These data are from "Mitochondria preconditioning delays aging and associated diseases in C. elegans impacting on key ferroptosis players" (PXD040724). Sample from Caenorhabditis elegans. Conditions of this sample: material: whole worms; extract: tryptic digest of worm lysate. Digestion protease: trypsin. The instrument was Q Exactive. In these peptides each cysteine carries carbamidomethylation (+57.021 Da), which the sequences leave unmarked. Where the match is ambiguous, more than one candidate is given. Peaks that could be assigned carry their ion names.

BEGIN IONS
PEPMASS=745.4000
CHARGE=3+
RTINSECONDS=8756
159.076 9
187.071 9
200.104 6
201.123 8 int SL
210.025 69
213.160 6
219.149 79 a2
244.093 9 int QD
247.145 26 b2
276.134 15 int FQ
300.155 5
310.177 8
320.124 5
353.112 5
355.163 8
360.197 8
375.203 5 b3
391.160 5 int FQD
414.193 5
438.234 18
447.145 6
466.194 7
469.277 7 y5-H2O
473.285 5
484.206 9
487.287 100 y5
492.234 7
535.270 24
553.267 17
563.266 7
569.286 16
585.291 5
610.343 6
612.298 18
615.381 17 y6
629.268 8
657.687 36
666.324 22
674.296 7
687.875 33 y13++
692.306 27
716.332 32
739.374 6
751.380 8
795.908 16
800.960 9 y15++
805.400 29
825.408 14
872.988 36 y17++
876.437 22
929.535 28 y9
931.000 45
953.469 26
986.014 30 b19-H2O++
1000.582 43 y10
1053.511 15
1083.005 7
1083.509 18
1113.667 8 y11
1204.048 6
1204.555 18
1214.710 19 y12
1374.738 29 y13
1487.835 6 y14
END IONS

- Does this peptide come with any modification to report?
  No, nothing to report.

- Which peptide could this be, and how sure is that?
  VFQDGSLLCTLANSLKPGSVK - firm

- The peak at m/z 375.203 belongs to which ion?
  The signal at m/z 375.203 corresponds to b3, namely the first 3 residues (VFQ), charge 1+.

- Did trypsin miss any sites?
  Missed cleavages: none.